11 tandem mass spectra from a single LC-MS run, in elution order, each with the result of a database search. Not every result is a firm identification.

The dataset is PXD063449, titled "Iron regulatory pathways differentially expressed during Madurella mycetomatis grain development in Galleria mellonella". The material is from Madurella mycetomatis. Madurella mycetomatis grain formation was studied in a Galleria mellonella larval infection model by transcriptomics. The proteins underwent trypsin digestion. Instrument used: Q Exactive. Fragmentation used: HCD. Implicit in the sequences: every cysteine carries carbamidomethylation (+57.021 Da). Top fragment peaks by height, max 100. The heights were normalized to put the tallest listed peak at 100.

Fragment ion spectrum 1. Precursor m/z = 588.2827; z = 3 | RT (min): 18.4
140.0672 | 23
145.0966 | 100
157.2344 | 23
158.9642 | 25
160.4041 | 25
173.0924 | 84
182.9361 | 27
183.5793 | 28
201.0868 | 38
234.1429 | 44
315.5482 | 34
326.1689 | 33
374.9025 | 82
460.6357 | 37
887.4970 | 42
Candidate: TAAEGTEESKAEPVESK
Confidence: 0.60
Not ruled out: -
Annotation: a2 145.0966, b2 173.0924, int. AE 201.0868, y2 234.1429, int. EPV 326.1689, y8 887.4970

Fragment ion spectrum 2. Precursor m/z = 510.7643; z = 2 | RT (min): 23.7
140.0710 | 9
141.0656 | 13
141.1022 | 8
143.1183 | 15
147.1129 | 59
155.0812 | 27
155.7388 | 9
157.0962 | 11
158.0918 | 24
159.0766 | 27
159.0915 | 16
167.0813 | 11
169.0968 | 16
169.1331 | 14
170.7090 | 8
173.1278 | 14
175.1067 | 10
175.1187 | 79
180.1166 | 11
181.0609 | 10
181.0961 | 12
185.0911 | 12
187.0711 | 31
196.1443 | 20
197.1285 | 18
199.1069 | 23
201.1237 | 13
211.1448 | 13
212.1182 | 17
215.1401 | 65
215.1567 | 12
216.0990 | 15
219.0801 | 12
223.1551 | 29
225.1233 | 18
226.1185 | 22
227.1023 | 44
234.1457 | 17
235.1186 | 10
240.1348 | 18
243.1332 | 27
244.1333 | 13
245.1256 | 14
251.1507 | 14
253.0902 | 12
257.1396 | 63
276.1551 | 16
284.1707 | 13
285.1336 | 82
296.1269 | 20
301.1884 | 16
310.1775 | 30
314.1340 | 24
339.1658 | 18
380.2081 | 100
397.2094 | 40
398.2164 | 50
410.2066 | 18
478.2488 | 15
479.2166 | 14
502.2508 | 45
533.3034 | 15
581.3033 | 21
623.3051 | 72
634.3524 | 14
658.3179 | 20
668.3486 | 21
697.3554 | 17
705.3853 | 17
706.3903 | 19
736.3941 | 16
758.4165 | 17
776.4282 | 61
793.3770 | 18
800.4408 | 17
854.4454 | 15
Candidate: HFLPESYK
Confidence: 0.35
Not ruled out: -
Annotation: y1 147.1129, a2 257.1396, b2 285.1336, int. PES-H2O 296.1269, y2 310.1775, int. PES 314.1340, b3-H2O 380.2081, y3 397.2094, b3 398.2164, prec-NH3++ 502.2508, y5 623.3051, y6 736.3941

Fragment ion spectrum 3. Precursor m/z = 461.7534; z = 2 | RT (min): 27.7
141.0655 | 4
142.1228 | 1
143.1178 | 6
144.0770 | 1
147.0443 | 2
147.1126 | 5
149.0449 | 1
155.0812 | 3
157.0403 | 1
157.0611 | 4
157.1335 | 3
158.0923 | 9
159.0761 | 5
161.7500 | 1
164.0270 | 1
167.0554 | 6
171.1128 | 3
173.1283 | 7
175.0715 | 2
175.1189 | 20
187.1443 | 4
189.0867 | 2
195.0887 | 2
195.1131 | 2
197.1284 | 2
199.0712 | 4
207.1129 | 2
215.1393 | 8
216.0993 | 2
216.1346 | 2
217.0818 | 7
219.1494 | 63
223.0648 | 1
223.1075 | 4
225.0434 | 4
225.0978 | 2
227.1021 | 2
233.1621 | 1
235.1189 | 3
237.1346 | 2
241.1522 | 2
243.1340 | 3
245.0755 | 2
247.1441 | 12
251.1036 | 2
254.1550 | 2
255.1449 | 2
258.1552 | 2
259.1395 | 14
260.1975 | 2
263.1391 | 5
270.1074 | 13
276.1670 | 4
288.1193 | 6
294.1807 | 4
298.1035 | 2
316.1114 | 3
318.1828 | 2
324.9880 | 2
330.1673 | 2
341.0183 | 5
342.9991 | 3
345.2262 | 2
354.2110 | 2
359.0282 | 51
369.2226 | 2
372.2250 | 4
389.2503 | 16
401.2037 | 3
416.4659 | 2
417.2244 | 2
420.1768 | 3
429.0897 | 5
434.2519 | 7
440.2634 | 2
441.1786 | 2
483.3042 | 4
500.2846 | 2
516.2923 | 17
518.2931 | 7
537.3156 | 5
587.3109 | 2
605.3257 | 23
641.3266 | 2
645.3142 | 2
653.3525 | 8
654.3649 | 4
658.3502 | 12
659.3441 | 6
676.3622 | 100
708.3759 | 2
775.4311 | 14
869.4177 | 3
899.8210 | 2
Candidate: not identified

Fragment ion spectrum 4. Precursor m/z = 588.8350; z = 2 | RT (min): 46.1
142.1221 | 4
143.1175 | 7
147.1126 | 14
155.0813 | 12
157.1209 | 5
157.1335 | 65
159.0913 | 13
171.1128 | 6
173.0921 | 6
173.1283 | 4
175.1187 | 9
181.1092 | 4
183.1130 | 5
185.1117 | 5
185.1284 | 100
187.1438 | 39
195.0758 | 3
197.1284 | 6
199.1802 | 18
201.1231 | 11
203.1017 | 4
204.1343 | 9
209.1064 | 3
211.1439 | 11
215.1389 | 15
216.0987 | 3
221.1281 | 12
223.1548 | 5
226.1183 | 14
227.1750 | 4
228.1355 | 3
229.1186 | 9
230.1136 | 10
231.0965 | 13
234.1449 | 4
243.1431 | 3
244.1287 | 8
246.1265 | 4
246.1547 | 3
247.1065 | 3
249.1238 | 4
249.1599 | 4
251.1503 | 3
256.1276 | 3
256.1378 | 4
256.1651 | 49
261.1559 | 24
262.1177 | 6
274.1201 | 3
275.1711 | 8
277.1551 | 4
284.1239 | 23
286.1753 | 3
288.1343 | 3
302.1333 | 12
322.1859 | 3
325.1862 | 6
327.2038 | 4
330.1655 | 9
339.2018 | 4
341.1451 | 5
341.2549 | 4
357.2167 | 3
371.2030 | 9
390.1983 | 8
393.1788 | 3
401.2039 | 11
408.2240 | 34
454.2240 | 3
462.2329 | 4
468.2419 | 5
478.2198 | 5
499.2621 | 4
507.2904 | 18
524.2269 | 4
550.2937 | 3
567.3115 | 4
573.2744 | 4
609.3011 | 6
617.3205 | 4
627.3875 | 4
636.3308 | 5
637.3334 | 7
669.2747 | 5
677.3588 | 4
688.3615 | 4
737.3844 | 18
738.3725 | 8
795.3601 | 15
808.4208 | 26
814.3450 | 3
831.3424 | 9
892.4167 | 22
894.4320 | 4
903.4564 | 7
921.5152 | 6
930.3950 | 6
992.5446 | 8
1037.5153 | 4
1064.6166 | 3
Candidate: unassigned

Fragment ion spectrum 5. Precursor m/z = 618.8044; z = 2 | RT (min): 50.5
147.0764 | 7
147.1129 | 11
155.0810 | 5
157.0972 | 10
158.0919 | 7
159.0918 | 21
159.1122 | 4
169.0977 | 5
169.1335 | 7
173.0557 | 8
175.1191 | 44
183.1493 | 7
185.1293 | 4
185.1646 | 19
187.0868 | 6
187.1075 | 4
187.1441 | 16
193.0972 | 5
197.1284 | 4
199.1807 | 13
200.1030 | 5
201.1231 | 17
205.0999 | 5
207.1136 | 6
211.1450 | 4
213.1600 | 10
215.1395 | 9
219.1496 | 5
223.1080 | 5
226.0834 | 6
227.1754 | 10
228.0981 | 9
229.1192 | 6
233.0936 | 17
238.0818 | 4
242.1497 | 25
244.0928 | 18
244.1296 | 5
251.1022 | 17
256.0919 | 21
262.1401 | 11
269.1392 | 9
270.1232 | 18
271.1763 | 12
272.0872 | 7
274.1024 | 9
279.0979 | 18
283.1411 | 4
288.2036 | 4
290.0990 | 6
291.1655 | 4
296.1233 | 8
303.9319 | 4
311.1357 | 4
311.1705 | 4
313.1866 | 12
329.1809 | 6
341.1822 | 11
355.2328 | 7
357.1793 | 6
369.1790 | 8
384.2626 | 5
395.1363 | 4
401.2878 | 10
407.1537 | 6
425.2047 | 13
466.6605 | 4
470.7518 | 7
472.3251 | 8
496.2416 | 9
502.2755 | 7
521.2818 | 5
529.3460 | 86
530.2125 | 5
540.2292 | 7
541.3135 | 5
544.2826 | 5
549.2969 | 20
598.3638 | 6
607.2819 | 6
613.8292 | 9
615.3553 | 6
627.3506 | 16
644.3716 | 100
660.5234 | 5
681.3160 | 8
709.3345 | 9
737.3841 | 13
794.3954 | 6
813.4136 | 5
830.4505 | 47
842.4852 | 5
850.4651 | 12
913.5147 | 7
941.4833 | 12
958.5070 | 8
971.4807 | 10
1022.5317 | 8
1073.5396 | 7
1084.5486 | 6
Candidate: unassigned

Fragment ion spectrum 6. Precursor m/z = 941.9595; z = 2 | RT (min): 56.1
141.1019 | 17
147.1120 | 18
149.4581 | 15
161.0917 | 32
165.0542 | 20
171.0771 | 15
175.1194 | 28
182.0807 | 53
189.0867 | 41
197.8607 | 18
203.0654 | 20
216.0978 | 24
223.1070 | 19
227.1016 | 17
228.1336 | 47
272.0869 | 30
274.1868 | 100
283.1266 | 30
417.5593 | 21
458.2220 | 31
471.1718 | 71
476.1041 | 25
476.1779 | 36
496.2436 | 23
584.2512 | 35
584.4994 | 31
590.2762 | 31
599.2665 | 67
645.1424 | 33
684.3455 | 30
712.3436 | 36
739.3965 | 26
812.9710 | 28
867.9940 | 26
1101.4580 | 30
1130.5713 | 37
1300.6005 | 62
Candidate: unassigned

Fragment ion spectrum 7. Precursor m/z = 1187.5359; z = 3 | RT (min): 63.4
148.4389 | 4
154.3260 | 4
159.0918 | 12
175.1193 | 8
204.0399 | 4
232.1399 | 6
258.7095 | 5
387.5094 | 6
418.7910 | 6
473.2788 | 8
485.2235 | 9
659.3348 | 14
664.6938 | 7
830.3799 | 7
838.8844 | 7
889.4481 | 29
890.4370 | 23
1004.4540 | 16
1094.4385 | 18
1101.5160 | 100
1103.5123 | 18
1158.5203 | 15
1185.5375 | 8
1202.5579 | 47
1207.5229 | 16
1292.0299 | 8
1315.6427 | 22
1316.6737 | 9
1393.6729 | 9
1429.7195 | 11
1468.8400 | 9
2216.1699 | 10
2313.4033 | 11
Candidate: not identified

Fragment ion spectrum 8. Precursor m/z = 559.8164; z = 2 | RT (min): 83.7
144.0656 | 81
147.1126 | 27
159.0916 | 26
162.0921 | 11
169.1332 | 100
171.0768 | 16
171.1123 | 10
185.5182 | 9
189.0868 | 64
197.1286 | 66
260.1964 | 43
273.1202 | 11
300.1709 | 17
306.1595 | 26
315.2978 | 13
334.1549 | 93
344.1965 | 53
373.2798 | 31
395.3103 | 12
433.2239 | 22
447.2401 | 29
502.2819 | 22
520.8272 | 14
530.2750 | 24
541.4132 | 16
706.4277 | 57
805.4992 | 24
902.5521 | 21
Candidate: DTPVFWLLK
Confidence: 0.95
Not ruled out: -
Protein: Uncharacterized protein (MMYC01_209402, A0A175VQT2); Position in protein: 60-68; Taxon: Madurella mycetomatis
Annotation: y1 147.1126, imm(W) 159.0916, a2 189.0868, y2 260.1964, int. PVF 344.1965, y3 373.2798, int. VFW 433.2239, int. FWL 447.2401, int. PVFW 530.2750, y5 706.4277, y6 805.4992, y7 902.5521

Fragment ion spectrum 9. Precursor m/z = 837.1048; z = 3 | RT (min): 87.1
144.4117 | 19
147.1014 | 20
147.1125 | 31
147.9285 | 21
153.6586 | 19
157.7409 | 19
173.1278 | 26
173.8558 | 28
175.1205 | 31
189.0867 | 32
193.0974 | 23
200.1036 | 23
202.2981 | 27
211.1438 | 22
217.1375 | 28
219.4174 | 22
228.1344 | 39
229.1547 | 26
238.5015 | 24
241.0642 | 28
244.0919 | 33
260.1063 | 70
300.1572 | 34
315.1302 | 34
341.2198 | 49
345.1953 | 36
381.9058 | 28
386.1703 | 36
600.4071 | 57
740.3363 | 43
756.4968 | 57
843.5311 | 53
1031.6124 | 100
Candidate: AGMIADAGALATSGYQSTSGVLNLLK
Confidence: 0.60
Not ruled out: -
Annotation: y1 147.1125, int. AGA 200.1036, int. DAG 244.0919, b3 260.1063, int. IAD 300.1572, int. ADAG 315.1302, int. LNL 341.2198, y5 600.4071, b9-H2O 740.3363, y7 756.4968, y8 843.5311, y10 1031.6124

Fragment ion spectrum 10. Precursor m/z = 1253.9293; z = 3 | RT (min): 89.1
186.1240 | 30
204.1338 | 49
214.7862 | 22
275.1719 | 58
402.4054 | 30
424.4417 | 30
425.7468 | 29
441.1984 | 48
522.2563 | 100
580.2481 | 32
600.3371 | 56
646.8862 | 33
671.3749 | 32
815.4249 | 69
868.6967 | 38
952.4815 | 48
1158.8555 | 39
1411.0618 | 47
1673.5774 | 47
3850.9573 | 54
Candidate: no reliable match

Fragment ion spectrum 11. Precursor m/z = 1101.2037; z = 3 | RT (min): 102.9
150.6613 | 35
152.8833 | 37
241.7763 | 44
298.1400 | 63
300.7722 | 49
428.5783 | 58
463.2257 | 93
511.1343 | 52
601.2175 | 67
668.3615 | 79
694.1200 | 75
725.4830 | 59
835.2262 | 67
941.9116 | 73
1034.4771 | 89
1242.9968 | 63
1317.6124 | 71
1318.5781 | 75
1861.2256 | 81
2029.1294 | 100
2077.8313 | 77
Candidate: unassigned